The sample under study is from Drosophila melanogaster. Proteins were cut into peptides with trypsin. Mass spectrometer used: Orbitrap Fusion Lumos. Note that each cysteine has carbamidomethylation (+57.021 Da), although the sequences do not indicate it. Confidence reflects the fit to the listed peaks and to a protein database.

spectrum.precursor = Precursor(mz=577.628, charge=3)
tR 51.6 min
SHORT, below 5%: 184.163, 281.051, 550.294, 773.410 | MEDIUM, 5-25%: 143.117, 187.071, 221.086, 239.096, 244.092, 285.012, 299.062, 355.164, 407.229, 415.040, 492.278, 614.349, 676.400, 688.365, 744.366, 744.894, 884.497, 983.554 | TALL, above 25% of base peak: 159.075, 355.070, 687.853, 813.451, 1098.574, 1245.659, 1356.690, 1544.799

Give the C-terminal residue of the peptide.
R (arginine).

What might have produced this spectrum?
1. DAGLEFDVAHTSVLTR | firm, 99%

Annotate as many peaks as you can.
a_2 = 159.075, b_2 = 187.071, b_3 = 244.092, y_7++ = 407.229, y_9++ = 492.278, y_6 = 676.400, y_12++ = 687.853, y_7 = 813.451, y_8 = 884.497, y_9 = 983.554, y_10 = 1098.574, y_11 = 1245.659, y_12-H2O = 1356.690, y_14 = 1544.799

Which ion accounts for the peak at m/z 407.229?
m/z 407.229, ion y_7++, the last 7 residues (HTSVLTR), charge 2+.